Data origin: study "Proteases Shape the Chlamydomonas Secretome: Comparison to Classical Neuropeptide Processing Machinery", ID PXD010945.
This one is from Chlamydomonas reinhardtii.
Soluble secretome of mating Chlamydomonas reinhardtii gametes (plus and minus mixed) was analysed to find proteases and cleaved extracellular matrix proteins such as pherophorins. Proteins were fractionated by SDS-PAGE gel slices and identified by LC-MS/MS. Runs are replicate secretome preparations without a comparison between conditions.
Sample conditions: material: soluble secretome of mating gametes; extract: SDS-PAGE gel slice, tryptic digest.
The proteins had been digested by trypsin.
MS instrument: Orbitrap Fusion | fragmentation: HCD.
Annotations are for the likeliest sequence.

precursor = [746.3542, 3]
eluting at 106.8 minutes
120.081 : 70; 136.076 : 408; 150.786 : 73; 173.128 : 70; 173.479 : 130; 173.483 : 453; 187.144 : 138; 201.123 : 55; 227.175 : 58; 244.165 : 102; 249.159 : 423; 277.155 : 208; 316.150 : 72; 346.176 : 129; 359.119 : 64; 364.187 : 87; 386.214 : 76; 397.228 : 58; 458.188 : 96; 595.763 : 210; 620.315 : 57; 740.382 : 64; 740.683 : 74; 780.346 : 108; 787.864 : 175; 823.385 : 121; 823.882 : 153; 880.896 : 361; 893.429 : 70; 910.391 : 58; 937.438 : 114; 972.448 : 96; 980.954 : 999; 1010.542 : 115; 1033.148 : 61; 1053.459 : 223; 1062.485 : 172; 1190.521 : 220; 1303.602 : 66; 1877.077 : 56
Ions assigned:
- y_3+, 386.214
- y_5+, 620.315
- y_6+, 780.346
- y_7+, 893.429
- y_8+, 1053.459
- y_9+, 1190.521
- y_9++, 595.763
- y_10+, 1303.602
- y_13++, 787.864
- y_14++, 823.385
- y_15++, 880.896
- y_16++, 937.438
- y_17++, 980.954
- y_18++, 1062.485
- b_2+, 277.155
- b_3+, 364.187
- y_17-NH3++, 972.448
- b_3-H2O+, 346.176
- a_2+, 249.159
- parent-NH3+++, 740.683
- int SL-CO, 173.128
- int SL, 201.123
- int SLD, 316.150
- int DAGD, 359.119
- Imm-F, 120.081
- Imm-Y, 136.076
- y_14++ M+1, 823.882
ID: LYSLDAGDVIHC[+57.0215]LC[+57.0215]FSPNR
Confidence: 99%
Calculated monoisotopic mass: 2236.0405 Da; Precursor error: +0.1 ppm; Explained intensity: 77%; From protein: Small ribosomal subunit protein RACK1 (GBLP, P25387); Protein positions: 229-247; Organism: Chlamydomonas reinhardtii; Precursor neutral mass: 2236.041 Da; Order not fixed by the main ion series: G7-V9, F15-S16, P17-R19